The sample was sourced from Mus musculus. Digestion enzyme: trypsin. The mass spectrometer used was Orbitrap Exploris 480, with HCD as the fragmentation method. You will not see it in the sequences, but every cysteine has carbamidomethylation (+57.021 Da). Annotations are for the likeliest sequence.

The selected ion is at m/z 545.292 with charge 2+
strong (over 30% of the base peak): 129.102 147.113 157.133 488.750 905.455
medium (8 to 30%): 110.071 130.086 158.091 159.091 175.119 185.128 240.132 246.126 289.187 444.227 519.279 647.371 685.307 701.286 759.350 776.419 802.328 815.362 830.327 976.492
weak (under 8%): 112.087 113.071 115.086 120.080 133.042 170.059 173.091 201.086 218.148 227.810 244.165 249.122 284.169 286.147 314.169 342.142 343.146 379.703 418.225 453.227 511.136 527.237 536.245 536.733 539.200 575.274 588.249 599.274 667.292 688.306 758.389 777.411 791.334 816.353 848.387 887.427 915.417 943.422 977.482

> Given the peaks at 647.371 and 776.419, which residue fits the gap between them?
Subtraction gives 129.048, which matches the residue mass of glutamate (E) (129.043).

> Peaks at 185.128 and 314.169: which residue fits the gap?
They sit 129.041 apart, and that matches glutamate (E) (residue mass 129.043).

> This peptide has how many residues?
The peptide has 10 residues.

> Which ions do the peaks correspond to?
y1 +K 147.113, y2 +A 218.148, y3 +A 289.187, y4 +E 418.225, y5 +T 519.279, y6 +K 647.371, y7 +E 776.419, y8 +E 905.455, y8 2+ 453.227, y9 +A 976.492, y9 2+ 488.750, b2 +LA 185.128, b3 +E 314.169, y1-H2O 129.102, y1-NH3 130.086, y7-H2O 2+ 379.703, y8-H2O 2+ 444.227, a2 157.133, internal AE-CO 173.091, internal AE 201.086

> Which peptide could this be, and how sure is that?
LAEEKTEAAK (0.99)